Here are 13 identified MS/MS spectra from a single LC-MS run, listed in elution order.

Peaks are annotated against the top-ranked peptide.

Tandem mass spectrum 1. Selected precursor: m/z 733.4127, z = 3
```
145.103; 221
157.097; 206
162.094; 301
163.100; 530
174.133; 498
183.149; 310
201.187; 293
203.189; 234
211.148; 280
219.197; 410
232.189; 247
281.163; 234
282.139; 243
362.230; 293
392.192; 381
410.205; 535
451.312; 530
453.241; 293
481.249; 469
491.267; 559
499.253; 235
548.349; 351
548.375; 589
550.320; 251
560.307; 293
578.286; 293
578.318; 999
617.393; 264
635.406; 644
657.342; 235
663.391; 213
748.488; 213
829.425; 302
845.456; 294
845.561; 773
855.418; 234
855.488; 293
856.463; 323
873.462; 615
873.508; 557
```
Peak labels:
451.312: y1
548.375: y2
635.406: y3
748.488: y4
663.391: y10 2+
362.230: b1
491.267: b2
578.318: b3
873.462: b6
617.393: y3-H2O
560.307: b3-H2O
657.342: b4-H2O
550.320: a3
410.205: PPSQ internal
Possible identities:
  (itraq8)-GESPPTPPSQAPISPK(itraq8), very high, 99%

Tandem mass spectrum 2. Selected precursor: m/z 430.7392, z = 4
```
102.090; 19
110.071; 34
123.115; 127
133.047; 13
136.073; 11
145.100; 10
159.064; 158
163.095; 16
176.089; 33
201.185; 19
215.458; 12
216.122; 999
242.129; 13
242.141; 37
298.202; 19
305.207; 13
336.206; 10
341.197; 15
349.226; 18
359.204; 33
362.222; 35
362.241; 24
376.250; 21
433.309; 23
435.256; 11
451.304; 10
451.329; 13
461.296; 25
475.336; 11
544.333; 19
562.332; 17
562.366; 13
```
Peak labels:
359.204: y3
461.296: b2
435.256: b6 2+
341.197: y3-H2O
544.333: b3-H2O
433.309: a2
110.071: imm. H
136.073: imm. Y
Possible identities:
  (itraq8)-GVTHIGYTDLPSR, high, 90%

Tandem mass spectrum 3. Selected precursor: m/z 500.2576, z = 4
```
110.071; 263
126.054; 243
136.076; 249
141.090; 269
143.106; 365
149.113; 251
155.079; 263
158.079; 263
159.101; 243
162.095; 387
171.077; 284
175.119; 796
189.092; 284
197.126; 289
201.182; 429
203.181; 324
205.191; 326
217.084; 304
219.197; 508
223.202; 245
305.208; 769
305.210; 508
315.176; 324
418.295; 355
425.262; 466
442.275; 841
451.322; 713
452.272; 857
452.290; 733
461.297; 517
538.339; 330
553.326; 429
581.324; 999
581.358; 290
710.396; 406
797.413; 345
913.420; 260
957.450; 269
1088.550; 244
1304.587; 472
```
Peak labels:
175.119: y1
442.275: y4
1304.587: y11
452.272: b1
581.324: b2
581.358: y5-NH3
710.396: y6-NH3
797.413: y7-NH3
957.450: y8-NH3
553.326: a2
305.210: cleaved tag
Possible identities:
  (itraq8)-FELSENC(cam)SERPGLR, high, 90%

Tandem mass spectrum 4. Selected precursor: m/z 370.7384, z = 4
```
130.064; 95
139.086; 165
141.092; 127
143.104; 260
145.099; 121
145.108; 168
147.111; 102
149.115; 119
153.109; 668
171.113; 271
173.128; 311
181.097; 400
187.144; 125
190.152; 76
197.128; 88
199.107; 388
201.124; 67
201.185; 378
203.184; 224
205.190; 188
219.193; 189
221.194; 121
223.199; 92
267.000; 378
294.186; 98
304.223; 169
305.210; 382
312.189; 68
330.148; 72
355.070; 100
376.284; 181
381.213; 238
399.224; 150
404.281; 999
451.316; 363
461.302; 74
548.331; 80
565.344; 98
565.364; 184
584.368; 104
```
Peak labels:
451.316: y1
565.364: y2
404.281: b1
548.331: y2-NH3
584.368: b3-H2O
376.284: a1
312.189: PTI internal
399.224: PTIS internal
Possible identities:
  (itraq8)-VPTISINK(itraq8), high, 90%

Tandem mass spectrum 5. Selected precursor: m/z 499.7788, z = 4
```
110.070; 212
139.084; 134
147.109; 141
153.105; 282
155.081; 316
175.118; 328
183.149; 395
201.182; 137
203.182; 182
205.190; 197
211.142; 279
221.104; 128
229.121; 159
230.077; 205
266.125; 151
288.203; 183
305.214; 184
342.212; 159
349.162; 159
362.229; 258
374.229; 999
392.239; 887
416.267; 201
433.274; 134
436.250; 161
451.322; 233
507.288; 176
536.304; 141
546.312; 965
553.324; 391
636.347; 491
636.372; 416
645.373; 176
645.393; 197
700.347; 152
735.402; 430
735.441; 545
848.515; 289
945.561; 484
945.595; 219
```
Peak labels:
175.118: y1
288.203: y2
416.267: y3
553.324: y4
700.347: y5
392.239: b1
546.312: b3
645.393: b4
536.304: y4-NH3
945.561: y8-CH4SO
110.070: imm. H
305.214: cleaved tag
Possible identities:
  (itraq8)-SPGVIDNPLVM(ox)HQLR, very high, 99%

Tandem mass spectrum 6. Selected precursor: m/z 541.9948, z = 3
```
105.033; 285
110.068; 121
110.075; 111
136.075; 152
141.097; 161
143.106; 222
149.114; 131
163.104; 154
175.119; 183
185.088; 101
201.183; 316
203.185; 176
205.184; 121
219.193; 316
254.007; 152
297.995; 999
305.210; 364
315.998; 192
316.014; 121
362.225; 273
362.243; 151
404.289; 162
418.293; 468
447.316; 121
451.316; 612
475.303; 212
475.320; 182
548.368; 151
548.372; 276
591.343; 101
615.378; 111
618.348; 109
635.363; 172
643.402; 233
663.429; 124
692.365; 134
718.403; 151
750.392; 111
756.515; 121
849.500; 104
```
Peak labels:
451.316: y1
548.372: y2
418.293: b1
305.210: cleaved tag
Possible identities:
  (itraq8)-LC(cam)GTILGGPK(itraq8), high, 90%

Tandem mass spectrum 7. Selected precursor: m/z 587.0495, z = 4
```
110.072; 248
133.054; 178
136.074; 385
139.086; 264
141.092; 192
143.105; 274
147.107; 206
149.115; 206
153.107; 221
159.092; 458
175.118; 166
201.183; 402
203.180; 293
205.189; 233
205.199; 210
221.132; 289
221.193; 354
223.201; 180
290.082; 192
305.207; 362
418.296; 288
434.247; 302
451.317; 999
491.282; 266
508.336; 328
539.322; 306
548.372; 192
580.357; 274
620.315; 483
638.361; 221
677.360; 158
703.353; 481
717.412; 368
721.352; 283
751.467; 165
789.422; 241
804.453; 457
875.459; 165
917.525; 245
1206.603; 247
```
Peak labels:
451.317: y1
580.357: y2
717.412: y3
804.453: y4
917.525: y5
1206.603: y7
434.247: b1
491.282: b2
620.315: b3
721.352: b4
703.353: b4-H2O
110.072: imm. H
Possible identities:
  (itraq8)-EGETATFVC(cam)ELSHEK(itraq8), very high, 99%

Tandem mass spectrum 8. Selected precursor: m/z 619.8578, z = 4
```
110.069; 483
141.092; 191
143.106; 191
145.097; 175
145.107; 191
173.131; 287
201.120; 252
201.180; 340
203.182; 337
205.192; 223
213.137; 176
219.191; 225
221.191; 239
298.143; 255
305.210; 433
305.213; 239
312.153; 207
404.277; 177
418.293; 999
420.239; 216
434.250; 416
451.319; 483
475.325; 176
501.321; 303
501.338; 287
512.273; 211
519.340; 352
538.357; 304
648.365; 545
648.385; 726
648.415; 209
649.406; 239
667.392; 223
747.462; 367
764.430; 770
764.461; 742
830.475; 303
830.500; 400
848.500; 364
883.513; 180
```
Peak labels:
451.319: y1
538.357: y2
667.392: y3
418.293: b1
519.340: b2
648.385: b3
747.462: b4
848.500: b5
501.338: b2-H2O
830.500: b5-H2O
110.069: imm. H
305.213: cleaved tag
Possible identities:
  (itraq8)-LTEVTVESVLTVHPESK(itraq8), very high, 99%

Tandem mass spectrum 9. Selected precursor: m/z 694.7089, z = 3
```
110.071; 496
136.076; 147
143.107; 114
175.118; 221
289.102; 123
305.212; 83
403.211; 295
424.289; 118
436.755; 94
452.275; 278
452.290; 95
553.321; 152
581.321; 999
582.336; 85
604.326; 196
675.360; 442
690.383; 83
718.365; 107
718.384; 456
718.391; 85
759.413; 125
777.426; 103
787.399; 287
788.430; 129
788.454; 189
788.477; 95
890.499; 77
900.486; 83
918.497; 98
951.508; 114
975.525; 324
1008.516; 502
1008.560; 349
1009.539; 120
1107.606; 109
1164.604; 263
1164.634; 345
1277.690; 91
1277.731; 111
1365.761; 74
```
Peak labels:
175.118: y1
604.326: y5
675.360: y6
788.454: y7
951.508: y8
1008.516: y9
1107.606: y10
1164.634: y11
1277.690: y12
452.275: b1
581.321: b2
718.384: b3
403.211: b4 2+
918.497: b5
975.525: b6
787.399: b4-H2O
900.486: b5-H2O
759.413: b12-H2O 2+
424.289: a1
553.321: a2
690.383: a3
890.499: a5
110.071: imm. H
136.076: imm. Y
305.212: cleaved tag
Possible identities:
  (itraq8)-FEHSLGVGYLAGC(cam)LVR, very high, 99%

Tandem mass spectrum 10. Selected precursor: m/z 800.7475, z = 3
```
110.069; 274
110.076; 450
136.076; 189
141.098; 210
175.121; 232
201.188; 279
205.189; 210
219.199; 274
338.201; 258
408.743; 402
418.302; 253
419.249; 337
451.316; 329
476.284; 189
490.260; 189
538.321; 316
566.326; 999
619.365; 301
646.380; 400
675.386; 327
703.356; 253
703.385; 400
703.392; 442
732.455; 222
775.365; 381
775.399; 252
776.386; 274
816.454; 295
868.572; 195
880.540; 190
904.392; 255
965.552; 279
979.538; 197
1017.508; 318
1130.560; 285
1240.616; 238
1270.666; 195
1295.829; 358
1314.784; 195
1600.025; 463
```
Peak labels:
175.121: y1
775.365: y7
1017.508: y9
1130.560: y10
419.249: b1
566.326: b2
703.385: b3
816.454: b4
408.743: b4 2+
979.538: b5
490.260: b5 2+
1270.666: b7
1240.616: y11-H2O
538.321: a2
675.386: a3
110.069: imm. H
136.076: imm. Y
Possible identities:
  (itraq8)-NFHIYYQLLEGASQEQR, very high, 99%

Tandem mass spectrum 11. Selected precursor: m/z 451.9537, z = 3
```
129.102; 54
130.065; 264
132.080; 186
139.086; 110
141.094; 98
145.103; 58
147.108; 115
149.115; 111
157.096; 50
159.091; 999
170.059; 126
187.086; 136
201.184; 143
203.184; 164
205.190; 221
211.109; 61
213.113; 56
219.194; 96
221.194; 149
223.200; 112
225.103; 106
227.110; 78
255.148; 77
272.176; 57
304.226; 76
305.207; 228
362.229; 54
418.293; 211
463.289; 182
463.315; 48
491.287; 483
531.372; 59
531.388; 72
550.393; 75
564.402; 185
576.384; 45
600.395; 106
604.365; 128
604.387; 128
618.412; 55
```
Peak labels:
564.402: y2
418.293: b1
531.388: b2
618.412: b3
604.387: y3-NH3
600.395: b3-H2O
Possible identities:
  (itraq8)-IISDGLK(itraq8), high, 90%

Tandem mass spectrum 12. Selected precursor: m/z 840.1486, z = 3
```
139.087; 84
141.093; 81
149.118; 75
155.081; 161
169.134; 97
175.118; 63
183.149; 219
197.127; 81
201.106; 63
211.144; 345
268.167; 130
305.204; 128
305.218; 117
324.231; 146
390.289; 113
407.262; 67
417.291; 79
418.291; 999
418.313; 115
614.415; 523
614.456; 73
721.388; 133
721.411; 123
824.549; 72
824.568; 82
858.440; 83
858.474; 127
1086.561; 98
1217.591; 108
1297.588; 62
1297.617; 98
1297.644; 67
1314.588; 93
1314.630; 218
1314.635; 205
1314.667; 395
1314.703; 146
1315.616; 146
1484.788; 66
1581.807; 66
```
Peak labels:
175.118: y1
721.388: y6
858.474: y7
1086.561: y9
1217.591: y10
1314.635: y11
1581.807: y14
418.291: b1
614.415: b3
824.549: b5
1297.617: y11-NH3
155.081: PG internal
169.134: PV-CO internal
183.149: PI-CO internal
197.127: PV internal
211.144: PI internal
407.262: PVPI internal
Possible identities:
  (itraq8)-IPVPILPGLPMNNHGNYIVR, very high, 99%

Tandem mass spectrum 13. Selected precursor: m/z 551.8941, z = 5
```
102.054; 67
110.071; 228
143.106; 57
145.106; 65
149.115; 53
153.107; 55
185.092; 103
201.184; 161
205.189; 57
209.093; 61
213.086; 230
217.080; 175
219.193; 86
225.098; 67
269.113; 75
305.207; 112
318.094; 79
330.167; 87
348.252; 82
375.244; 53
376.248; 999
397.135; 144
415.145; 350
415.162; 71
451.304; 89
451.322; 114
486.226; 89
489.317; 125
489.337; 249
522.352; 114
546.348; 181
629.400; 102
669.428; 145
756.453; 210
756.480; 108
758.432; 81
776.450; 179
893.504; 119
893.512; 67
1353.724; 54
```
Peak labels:
451.322: y1
522.352: y2
669.428: y3
756.453: y4
893.512: y5
1353.724: y9
376.248: b1
489.337: b2
546.348: b3
776.450: b5
629.400: b4-H2O
758.432: b5-H2O
348.252: a1
185.092: PD-CO internal
213.086: PD internal
225.098: HS internal
318.094: DSD internal
330.167: LSE internal
415.145: PDSD internal
102.054: imm. E
110.071: imm. H
Possible identities:
  (itraq8)-AIGTEPDSDVLSEIMHSFAK(itraq8), very high, 99%

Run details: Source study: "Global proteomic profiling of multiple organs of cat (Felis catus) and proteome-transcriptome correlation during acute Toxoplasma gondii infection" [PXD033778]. The sample was taken from Felis catus. The sample: time: 7 days post-infection. The proteins had been digested by trypsin. Instrument | TripleTOF 5600.